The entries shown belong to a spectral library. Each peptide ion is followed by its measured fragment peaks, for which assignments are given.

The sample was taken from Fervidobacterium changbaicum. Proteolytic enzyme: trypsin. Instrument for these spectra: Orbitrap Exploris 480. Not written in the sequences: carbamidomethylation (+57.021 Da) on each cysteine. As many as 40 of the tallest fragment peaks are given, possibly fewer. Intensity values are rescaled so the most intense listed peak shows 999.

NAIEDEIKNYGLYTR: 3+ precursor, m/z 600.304
120.081 999
129.102 552
136.075 405 immonium Y
141.066 143
143.118 118
147.113 80
158.092 510 a2
159.092 150
175.119 208 y1
183.112 90
183.148 92
185.128 94
186.087 303 b2
187.144 100
201.123 159
211.145 106
226.562 774
229.155 206
240.134 97
263.103 96
373.222 82
439.224 93 y3
450.172 82
462.235 97
573.332 283
609.332 198 y5
709.331 676
741.863 135 y12-H2O²⁺
750.874 197 y12²⁺
772.400 212 y6
785.135 82
807.410 95 y13²⁺
807.919 180 y13²⁺+i
808.406 108
822.430 86
848.409 83
886.438 421 y7
937.444 282
939.459 104
1014.544 280 y8
Est. probability: 0.99

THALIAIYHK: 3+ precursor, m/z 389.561
120.081 550
129.102 757 y1-H2O
130.086 438 y1-NH3
136.076 339 immonium Y
143.118 227
147.113 999 y1
156.076 156
157.133 261 internal-AL-CO
175.118 177
185.127 101 internal-AL
215.139 223
226.552 444
233.163 155
239.114 402 b2
243.134 197
258.144 138
266.161 253 y2-H2O
276.153 215
284.171 416 y2
301.129 505 internal-YH
310.150 879 b3
350.179 106
351.172 116
395.236 146
400.253 128
414.211 122 internal-IYH
423.234 768 b4
447.235 445 y3
464.251 133
494.271 115
513.331 146
522.305 182
536.320 216 b5
560.316 179 y4
577.330 122
602.356 100
607.349 127 b6
610.288 156
631.352 344 y5
651.348 208
Est. probability: 0.99

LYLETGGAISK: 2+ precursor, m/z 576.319
120.081 57
129.102 108 y1-H2O
136.075 879 immonium Y
147.113 75 y1
157.133 109 internal-AI-CO
175.119 162
179.048 486
185.128 409 internal-AI
185.164 66
187.144 46
213.160 46
215.138 79 internal-LE-CO
226.552 185
229.154 45
234.145 146 y2
239.175 54
243.134 94 internal-LE
249.159 999 a2
272.171 90
277.154 503 b2
284.196 455
285.009 56
287.136 99 internal-TGGA
290.144 137
292.132 387
299.063 45
347.230 81 y3
355.069 140
390.238 58 b3
398.167 65
501.267 52 b4-H2O
511.253 55
529.260 92
532.308 152 y6
633.356 312 y7
744.382 88 y8-H2O
762.397 350 y8
857.475 52 y9-H2O
875.480 517 y9
1038.539 102 y10
Est. probability: 0.99

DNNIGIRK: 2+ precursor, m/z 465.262
129.102 72 y1-H2O
143.045 55
147.113 52 y1
175.119 47
185.056 172
195.040 84
200.139 116
202.082 87 a2
212.066 144 b2-H2O
213.050 98 b2-NH3
226.561 94
229.093 55 internal-NN
230.077 595 b2
303.213 80 y2
309.085 57
316.126 39 a3
327.092 124 b3-NH3
327.212 45 internal-GIR
344.120 238 b3
345.224 221
350.726 45 y6²⁺
395.158 59
407.747 78 y7²⁺
416.299 72 y3
448.234 40
455.309 45 y4-H2O
456.297 56 y4-NH3
456.749 83 precursor-NH3²⁺
458.308 75
473.319 999 y4
553.312 37
572.350 59
586.404 325 y5
683.418 108 y6-NH3
684.413 38
700.445 304 y6
782.376 49
799.404 62
801.414 38
825.455 110
Est. probability: 0.99

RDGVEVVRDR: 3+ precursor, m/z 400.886
129.102 155 internal-GV-CO
136.076 74
143.118 74
147.113 73
157.096 143 internal-GV
158.092 60 y1-NH3
173.092 102
175.119 999 y1
185.092 58
199.181 152
200.140 53
226.545 224
226.575 47
227.176 105
271.176 65
288.150 55
322.695 228 y5²⁺
329.157 52 b3
357.699 121
366.251 107
373.238 245
384.265 114
395.212 348 precursor-NH3³⁺
417.221 53
428.226 108 b4
429.222 104 y3-NH3
465.262 136 y8²⁺
489.241 53
513.772 128 b9²⁺
522.776 238 y9²⁺
528.290 176 y4-NH3
529.279 94
530.297 52
557.267 238 b5
570.303 67
571.302 69
574.355 64
617.336 192
627.355 68 y5-NH3
656.339 54 b6
Est. probability: 0.99